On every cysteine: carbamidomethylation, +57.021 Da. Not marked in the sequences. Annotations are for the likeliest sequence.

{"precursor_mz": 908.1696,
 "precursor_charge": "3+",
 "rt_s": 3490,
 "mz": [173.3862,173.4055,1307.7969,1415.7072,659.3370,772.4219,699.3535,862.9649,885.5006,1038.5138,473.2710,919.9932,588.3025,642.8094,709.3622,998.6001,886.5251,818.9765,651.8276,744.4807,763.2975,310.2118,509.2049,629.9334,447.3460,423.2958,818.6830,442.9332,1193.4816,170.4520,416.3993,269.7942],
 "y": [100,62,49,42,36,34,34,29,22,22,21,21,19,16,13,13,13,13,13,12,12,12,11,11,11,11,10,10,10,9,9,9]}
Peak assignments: 473.27 is y5; 588.30 is y6; 659.34 is y7; 772.42 is y8; 885.50 is y9; 998.60 is y10; 1307.80 is y13; 1038.51 is b10; 1415.71 is b13; 509.20 is b5-18; 310.21 is LPV internal; 423.30 is LPVI internal
Suggested sequence: EPGQDLVEGIYTLPVILLLADPTAGK
Chance of being right: 90%
Next best: none in contention
Formula: C125H204N28O39 | Theoretical neutral mass: 2721.4840 Da | Error: +1.1 ppm | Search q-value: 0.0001 | Protein match: Heptaprenyl diphosphate synthase component 2 (hepT, A0A0D8FXI8) | Residues: 224-249 | Order not fixed by the main ion series: E1-I10, Y11-L13, P14-I16, P22-K26

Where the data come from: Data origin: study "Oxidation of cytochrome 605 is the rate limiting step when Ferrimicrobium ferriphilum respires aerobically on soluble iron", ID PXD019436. The sample was sourced from Ferrimicrobium acidiphilum DSM 19497. Sample conditions: run type: fraction series; strain: DSM 19497; material: cells; fraction: basic reverse phase fraction 06. Protein cleavage by trypsin. Precursors were fragmented using HCD; instrument: Orbitrap Fusion.